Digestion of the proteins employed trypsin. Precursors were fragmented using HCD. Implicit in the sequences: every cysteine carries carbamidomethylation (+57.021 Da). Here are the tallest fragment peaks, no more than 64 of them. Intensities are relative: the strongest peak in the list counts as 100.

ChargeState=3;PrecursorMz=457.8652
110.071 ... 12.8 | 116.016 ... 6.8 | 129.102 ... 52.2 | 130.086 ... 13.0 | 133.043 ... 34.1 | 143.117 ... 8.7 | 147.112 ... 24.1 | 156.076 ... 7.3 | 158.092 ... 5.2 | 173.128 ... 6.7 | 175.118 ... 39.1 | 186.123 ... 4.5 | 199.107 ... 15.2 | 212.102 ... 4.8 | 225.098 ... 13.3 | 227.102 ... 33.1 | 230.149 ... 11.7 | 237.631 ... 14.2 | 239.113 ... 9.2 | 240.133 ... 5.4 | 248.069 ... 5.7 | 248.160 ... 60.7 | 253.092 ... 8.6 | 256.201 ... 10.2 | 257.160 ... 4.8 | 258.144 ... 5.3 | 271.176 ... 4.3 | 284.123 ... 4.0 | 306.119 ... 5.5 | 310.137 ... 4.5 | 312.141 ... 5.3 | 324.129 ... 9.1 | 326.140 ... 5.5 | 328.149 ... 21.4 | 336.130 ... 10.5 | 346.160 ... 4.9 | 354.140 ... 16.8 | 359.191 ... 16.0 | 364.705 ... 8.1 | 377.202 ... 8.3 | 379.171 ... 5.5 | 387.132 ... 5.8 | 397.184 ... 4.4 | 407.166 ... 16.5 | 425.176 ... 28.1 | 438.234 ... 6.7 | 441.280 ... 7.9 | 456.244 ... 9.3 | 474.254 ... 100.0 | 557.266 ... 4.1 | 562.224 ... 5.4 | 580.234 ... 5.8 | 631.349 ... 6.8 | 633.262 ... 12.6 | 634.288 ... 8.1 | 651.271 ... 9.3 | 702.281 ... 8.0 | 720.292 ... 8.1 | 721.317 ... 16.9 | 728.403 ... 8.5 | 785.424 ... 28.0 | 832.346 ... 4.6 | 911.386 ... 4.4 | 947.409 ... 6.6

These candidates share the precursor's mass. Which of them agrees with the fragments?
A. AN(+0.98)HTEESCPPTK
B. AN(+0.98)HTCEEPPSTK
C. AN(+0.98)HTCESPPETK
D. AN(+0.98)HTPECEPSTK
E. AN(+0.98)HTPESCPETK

The answer is AN(+0.98)HTPESCPETK, option E. Matched b and y ions by option: 5 for A, 5 for B, 8 for C, 8 for D and 12 for E.

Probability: 0.99
Interpreted peaks:
* 110.07 = H immonium
* 129.10 = y(1)-H2O+
* 130.09 = y(1)-NH3+
* 133.04 = C(cam) immonium
* 147.11 = y(1)+
* 199.11 = int TP
* 225.10 = int N(+0.98)H-CO
* 227.10 = int PE
* 230.15 = y(2)-H2O+
* 237.63 = y(4)++
* 239.11 = int HT
* 248.07 = int SC
* 248.16 = y(2)+
* 253.09 = int N(+0.98)H
* 306.12 = b(3)-H2O+
* 310.14 = int TPE-H2O
* 324.13 = b(3)+
* 326.14 = b(6)++
* 328.15 = int TPE
* 336.13 = int N(+0.98)HT-H2O
* 354.14 = int N(+0.98)HT
* 359.19 = y(3)-H2O+
* 377.20 = y(3)+
* 387.13 = int CPE
* 397.18 = a(4)+
* 407.17 = b(4)-H2O+
* 425.18 = b(4)+
* 456.24 = y(4)-H2O+
* 474.25 = y(4)+
* 633.26 = b(6)-H2O+
* 634.29 = y(5)+
* 651.27 = b(6)+
* 720.29 = b(7)-H2O+
* 721.32 = y(6)+
* 832.35 = y(7)-H2O+
* 947.41 = y(8)+